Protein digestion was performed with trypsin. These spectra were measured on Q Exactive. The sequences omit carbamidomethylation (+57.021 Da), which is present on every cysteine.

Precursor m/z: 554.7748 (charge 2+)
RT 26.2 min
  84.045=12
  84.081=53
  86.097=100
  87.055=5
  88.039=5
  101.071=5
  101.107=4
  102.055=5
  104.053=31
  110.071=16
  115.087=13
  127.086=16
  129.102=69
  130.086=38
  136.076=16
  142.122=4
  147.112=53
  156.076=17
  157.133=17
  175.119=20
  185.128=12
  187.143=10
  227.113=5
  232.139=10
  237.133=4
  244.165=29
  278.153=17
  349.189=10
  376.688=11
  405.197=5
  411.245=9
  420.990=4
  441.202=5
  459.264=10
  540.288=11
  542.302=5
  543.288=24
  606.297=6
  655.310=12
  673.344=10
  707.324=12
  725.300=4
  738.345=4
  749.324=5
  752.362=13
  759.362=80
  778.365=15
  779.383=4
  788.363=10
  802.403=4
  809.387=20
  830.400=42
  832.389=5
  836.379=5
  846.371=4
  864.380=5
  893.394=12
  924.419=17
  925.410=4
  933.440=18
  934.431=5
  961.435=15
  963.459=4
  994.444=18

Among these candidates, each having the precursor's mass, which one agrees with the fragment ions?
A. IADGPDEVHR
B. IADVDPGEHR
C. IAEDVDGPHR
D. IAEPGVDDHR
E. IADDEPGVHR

A, peptide IADGPDEVHR. Matched b and y ions per candidate: 11 for A, 6 for B, 4 for C, 4 for D and 7 for E.

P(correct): 0.99
Interpreted peaks:
immonium E-H2O 84.045
immonium L/I 86.097
immonium D 88.039
immonium E 102.055
immonium H 110.071
a(2) 157.133
y(1) 175.119
b(2) 185.128
y(6) 2+ 376.688
y(7) 2+ 405.197
y(3) 411.245
y(4) 540.288
y(5) 655.310
y(6) 752.362
y(7) 809.387
y(8) 924.419
b(9) 934.431